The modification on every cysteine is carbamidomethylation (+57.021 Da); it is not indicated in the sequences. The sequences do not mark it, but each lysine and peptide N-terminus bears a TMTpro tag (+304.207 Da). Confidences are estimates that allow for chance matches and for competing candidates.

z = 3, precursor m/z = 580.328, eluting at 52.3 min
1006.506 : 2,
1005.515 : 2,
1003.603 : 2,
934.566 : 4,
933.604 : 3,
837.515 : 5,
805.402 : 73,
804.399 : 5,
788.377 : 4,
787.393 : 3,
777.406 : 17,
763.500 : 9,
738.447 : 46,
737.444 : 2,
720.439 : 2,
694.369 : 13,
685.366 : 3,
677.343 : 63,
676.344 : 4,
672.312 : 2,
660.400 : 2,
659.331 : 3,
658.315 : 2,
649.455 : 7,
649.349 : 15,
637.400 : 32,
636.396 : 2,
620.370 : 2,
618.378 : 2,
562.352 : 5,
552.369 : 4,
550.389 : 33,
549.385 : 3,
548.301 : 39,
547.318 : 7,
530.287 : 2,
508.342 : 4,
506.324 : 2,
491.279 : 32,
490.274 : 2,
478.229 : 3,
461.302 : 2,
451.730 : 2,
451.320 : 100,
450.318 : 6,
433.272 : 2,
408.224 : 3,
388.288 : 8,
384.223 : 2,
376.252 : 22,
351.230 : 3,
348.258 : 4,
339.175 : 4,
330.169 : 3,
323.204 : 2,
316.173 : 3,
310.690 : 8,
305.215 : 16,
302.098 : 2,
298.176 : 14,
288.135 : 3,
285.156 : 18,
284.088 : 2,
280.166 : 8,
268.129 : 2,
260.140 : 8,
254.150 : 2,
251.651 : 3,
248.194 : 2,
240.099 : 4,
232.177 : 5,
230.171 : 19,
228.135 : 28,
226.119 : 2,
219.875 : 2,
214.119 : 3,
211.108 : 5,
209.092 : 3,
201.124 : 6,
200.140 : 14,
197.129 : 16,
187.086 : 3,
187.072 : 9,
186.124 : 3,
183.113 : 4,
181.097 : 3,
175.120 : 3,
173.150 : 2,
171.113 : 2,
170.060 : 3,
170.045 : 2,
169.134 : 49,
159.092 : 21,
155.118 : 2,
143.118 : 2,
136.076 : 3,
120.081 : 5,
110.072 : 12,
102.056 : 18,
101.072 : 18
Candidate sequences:
1. AN[Deamidated]GEQPVTWK: 0.99
Mods: deamidation on N2
Molecular formula: C66[13C]14H125N15[15N]4O23
Calculated monoisotopic mass: 1737.9547 Da
Bonds covered: 9 of 9
Residues whose order the peaks leave open: none
Fragment ions:
- imm(Q), 101.072
- imm(E), 102.056
- imm(W), 159.092
- int PV-CO, 169.134
- int VT-H2O, 183.113
- int GE, 187.072
- int PV, 197.129
- int VT, 201.124
- int QP, 226.119
- int TW-CO, 260.140
- int PVT-H2O, 280.166
- int N[Deamidated]GE-H2O, 284.088
- int TW, 288.135
- int PVT, 298.176
- int N[Deamidated]GE, 302.098
- intact tag, 305.215
- y2-NH3^2+, 310.690
- a1, 348.258
- b1, 376.252
- y1, 451.320
- b2, 491.279
- b3-H2O, 530.287
- b3, 548.301
- y2-NH3, 620.370
- y2, 637.400
- a4, 649.349
- b4-H2O, 659.331
- b4, 677.343
- y3-H2O, 720.439
- y3, 738.447
- a5, 777.406
- b5-H2O, 787.393
- b5-NH3, 788.377
- b5, 805.402
- y4, 837.515
- y5, 934.566

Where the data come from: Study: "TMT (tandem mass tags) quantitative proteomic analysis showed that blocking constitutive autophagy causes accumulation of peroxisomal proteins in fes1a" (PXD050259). Sample source (organism): Arabidopsis thaliana. Sample conditions: material: seedlings; medium: MS solid medium. The proteins had been digested by trypsin. Run on Q Exactive HF, fragmented with HCD.